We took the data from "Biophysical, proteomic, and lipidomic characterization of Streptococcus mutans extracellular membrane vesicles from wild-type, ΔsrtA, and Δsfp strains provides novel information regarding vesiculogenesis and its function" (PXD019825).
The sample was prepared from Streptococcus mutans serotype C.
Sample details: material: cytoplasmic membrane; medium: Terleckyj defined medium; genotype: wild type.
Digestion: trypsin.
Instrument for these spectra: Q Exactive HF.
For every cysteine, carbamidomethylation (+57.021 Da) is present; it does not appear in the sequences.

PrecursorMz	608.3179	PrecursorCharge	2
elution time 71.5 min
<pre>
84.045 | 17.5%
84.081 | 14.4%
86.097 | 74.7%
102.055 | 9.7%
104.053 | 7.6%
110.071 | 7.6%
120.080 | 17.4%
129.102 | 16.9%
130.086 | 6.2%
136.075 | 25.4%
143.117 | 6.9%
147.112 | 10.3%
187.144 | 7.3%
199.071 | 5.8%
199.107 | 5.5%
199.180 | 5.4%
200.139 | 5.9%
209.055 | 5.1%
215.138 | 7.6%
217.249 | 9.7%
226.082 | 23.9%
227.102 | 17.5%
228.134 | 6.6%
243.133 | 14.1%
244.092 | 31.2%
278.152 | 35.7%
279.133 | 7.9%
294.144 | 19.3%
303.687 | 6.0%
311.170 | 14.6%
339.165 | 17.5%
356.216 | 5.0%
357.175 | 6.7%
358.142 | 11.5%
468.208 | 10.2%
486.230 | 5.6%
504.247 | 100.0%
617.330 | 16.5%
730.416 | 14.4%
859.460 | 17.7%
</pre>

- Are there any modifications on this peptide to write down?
  None.

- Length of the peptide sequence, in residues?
  It contains 10 residues.

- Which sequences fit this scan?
  #1 ENIELIPEMK (firm)

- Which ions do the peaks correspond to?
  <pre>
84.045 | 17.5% [E-H2O immonium]
84.081 | 14.4% [K-NH3 immonium]
86.097 | 74.7% [L/I immonium]
102.055 | 9.7% [a1]
104.053 | 7.6% [M immonium]
110.071 | 7.6% [none]
120.080 | 17.4% [none]
129.102 | 16.9% [y1-H2O]
130.086 | 6.2% [y1-NH3]
136.075 | 25.4% [none]
143.117 | 6.9% [none]
147.112 | 10.3% [y1]
187.144 | 7.3% [none]
199.071 | 5.8% [none]
199.107 | 5.5% [int(PE-CO)]
199.180 | 5.4% [none]
200.139 | 5.9% [int(NI-CO)]
209.055 | 5.1% [none]
215.138 | 7.6% [int(IE-CO)]
217.249 | 9.7% [none]
226.082 | 23.9% [b2-H2O]
227.102 | 17.5% [int(PE)]
228.134 | 6.6% [int(NI)]
243.133 | 14.1% [int(IE)]
244.092 | 31.2% [b2]
278.152 | 35.7% [y2]
279.133 | 7.9% [none]
294.144 | 19.3% [none]
303.687 | 6.0% [none]
311.170 | 14.6% [none]
339.165 | 17.5% [b3-H2O]
356.216 | 5.0% [int(IEL)]
357.175 | 6.7% [b3]
358.142 | 11.5% [int(PEM)]
468.208 | 10.2% [b4-H2O]
486.230 | 5.6% [none]
504.247 | 100.0% [y4]
617.330 | 16.5% [y5]
730.416 | 14.4% [y6]
859.460 | 17.7% [y7]
</pre>

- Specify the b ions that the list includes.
  b2 and b3.